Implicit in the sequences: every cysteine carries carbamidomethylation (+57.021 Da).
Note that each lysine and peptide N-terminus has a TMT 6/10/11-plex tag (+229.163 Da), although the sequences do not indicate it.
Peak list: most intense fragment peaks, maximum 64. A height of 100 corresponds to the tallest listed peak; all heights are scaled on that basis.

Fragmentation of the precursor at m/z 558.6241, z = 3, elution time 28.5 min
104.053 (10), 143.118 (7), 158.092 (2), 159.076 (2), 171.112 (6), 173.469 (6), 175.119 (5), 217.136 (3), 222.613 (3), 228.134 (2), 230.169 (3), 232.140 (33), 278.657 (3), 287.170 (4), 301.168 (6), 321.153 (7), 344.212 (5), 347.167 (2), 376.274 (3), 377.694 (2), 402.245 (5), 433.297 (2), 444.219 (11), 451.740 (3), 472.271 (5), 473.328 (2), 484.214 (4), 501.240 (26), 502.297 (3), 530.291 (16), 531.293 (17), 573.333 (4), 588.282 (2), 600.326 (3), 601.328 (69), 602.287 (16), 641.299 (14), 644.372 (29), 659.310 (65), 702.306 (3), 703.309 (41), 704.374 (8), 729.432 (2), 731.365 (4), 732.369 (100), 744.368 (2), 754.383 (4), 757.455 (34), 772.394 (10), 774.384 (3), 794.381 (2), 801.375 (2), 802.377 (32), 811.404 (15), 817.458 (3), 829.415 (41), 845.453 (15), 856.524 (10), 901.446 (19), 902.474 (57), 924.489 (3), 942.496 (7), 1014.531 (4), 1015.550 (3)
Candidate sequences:
1. NWAMIGLGTGPN[+0.9840]GR (99%)
Mods: deamidation on N12
Chemical formula: C70[13C]4H117N20[15N]O21S
Explained intensity: 70%
Bonds covered: 13 of 13
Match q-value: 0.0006
Protein match: peptidylprolyl isomerase (CTHT_0030680, G0S447)
Residues: 606-619
Neutral mass: 1672.850 Da
Labelled peaks: y1 = 175.119; y2 = 232.140; y3 = 347.167; y4 = 444.219; y4++ = 222.613; y5 = 501.240; y6 = 602.287; y7 = 659.310; y8 = 772.394; y9 = 829.415; y10 = 942.496; b1 = 344.212; b2 = 530.291; b3 = 601.328; b4 = 732.369; b5 = 845.453; b6 = 902.474; b7 = 1015.550; y1-NH3 = 158.092; y5-NH3 = 484.214; y7-H2O = 641.299; y7-H2O++ = 321.153; y8-H2O = 754.383; y8-H2O++ = 377.694; y9-H2O = 811.404; y10-H2O = 924.489; a2 = 502.297; a3 = 573.333; a4 = 704.374; a5 = 817.458; int. IG-CO = 143.118; int. GT = 159.076; int. IG = 171.112; int. GLG = 228.134; imm(M) = 104.053; tag ion = 230.169

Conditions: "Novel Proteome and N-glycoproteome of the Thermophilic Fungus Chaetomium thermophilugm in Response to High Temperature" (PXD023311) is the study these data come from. The sample was taken from Thermochaetoides thermophila. Conditions of this sample: strain: CGMCC 3.17990; material: mycelium; medium: CCM medium; time: 3 days growth; temperature: 30, 50 and 55 °C mixed in one TMT set; fraction: 3. Proteins were digested with trypsin. Setup: Q Exactive Plus, HCD.